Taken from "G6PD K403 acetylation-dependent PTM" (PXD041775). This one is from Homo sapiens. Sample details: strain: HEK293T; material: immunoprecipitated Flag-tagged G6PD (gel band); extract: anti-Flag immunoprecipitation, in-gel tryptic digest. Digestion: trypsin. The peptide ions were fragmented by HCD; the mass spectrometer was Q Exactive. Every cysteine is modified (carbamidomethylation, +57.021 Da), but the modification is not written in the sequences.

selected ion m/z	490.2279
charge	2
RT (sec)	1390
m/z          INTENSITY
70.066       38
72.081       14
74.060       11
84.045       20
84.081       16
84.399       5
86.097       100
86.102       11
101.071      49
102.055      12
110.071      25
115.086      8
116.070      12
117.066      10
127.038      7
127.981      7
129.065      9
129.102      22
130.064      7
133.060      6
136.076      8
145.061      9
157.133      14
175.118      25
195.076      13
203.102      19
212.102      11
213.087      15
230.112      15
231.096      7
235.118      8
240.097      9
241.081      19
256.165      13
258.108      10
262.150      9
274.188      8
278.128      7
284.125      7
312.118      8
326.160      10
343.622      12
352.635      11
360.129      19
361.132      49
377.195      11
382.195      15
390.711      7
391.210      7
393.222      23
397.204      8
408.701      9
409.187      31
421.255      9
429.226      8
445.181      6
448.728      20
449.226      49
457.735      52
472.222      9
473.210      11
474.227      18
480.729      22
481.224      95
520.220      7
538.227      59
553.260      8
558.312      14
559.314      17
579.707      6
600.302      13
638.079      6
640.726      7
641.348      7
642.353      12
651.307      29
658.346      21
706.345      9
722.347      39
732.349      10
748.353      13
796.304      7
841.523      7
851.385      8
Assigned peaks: [(84.045, "imm E-H2O"), (86.097, "imm L/I"), (101.071, "a1"), (102.055, "imm E"), (175.118, "y1"), (230.112, "a2"), (240.097, "b2-H2O"), (241.081, "b2-NH3"), (258.108, "b2"), (262.150, "y2"), (312.118, "b3-NH3"), (326.160, "y5++"), (409.187, "y3"), (474.227, "y4-CH4SO"), (481.224, "p-H2O++"), (520.220, "y4-H2O"), (538.227, "y4"), (553.260, "b5-H2O"), (651.307, "y5"), (658.346, "y6-CH4SO"), (722.347, "y6"), (851.385, "y7")]
What it could be:
- QEALEM[Oxidation]SR [confident]
PTMs: oxidation on M6 | Elemental formula: C38H66N12O16S | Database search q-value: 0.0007 | Protein: Mitochondrial disaggregase (CLPB, Q9H078) | Neutral mass: 978.441 Da | Order taken from the database: none